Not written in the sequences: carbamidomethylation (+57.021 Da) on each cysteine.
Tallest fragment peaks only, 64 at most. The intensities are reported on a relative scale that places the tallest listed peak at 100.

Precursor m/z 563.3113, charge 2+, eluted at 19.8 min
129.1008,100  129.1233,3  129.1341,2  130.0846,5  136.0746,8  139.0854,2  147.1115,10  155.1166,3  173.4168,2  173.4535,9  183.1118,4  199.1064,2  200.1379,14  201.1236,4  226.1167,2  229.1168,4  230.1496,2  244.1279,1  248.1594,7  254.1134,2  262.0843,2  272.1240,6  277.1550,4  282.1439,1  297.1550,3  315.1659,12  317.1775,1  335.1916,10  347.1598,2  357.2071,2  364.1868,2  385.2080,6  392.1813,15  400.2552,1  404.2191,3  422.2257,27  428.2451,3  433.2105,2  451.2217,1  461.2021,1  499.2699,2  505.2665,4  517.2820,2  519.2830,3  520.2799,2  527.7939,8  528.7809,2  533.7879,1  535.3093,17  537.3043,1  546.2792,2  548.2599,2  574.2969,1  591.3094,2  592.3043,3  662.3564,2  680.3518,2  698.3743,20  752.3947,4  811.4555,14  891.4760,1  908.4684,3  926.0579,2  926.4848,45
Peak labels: 147.1115 (y(1)+ +K) | 248.1594 (y(2)+ +T) | 335.1916 (y(3)+ +S) | 422.2257 (y(4)+ +S) | 535.3093 (y(5)+ +I) | 698.3743 (y(6)+ +Y) | 811.4555 (y(7)+ +L) | 926.4848 (y(8)+ +D) | 527.7939 (y(9)++ +K) | 200.1379 (b(2)+ +AK) | 315.1659 (b(3)+ +D) | 428.2451 (b(4)+ +L) | 591.3094 (b(5)+ +Y) | 129.1008 (y(1)-H2O+) | 130.0846 (y(1)-NH3+) | 230.1496 (y(2)-H2O+) | 317.1775 (y(3)-H2O+) | 404.2191 (y(4)-H2O+) | 680.3518 (y(6)-H2O+) | 908.4684 (y(8)-H2O+) | 519.2830 (y(9)-NH3++) | 183.1118 (b(2)-NH3+) | 297.1550 (b(3)-H2O+) | 574.2969 (b(5)-NH3+) | 400.2552 (a(4)+) | 201.1236 (int(IS)) | 229.1168 (int(DL)) | 244.1279 (int(KD)) | 277.1550 (int(LY)) | 364.1868 (int(YIS)) | 392.1813 (int(DLY)) | 451.2217 (int(YISS)) | 505.2665 (int(DLYI)) | 520.2799 (int(KDLY)) | 136.0746 (immonium Y)
Candidate peptides:
#1 AKDLYISSTK 99%
Mods: none
Formula: C50H84N12O17
Monoisotopic mass: 1124.6077 Da
Error: +0.3 ppm
Bond coverage: 9 of 9
Protein match: 3-oxoacyl-[acyl-carrier-protein] synthase 2 (fabF, D5RC74)
Location: 326-335
Protein's organism: Fusobacterium nucleatum
Neutral mass: 1124.608 Da

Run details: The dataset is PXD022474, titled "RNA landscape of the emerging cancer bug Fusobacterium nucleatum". Biological source: Fusobacterium nucleatum subsp. nucleatum ATCC 23726. Conditions of this sample: strain: ATCC 23726. The proteins underwent trypsin digestion. Peptides were fragmented with HCD and the spectra were recorded on Orbitrap Fusion.